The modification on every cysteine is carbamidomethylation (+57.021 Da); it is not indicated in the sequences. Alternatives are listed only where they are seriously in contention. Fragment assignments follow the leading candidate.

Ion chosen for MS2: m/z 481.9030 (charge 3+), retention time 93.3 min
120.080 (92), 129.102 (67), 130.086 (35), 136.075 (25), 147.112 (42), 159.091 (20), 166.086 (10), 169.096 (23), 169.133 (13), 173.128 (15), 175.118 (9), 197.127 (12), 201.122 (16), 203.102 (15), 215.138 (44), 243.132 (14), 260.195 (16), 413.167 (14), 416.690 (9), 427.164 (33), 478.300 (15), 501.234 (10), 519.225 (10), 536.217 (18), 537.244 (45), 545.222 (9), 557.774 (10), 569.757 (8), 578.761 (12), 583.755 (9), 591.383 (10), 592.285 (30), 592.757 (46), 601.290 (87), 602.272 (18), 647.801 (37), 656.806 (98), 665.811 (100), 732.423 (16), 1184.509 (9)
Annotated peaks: {"y1 +K": 147.11, "y2 +L": 260.20, "y4 +AF": 478.30, "y5 +I": 591.38, "y8 2+ +NE[Cation:Ca]E": 501.23, "y9 2+ +L": 557.77, "y10 2+ +S": 601.29, "y11 2+ +E": 665.81, "b2 +IE": 243.13, "b10": 1184.51, "y1-H2O": 129.10, "y1-NH3": 130.09, "y10-H2O 2+": 592.29, "y11-H2O 2+": 656.81, "a2": 215.14, "int SL-CO": 173.13, "int SL": 201.12, "immonium F": 120.08}
Best candidate: IESLNEEIAFLK, carrying a calcium ion in place of two protons (+37.947 Da) at an undetermined site
Estimated confidence: good
Lower-ranked matches: none close
Source protein: Desmin (Des, P31001)
Measured neutral mass: 1442.687 Da

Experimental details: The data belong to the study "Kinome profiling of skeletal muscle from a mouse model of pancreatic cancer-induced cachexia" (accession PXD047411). Taxon: Mus musculus. Recorded for this sample: strain: C57BL/6J; material: quadriceps muscle; extract: multiplexed kinase inhibitor bead enrichment. Peptides were produced with trypsin as the protease. The instrument was Q Exactive HF, and the fragmentation method was HCD.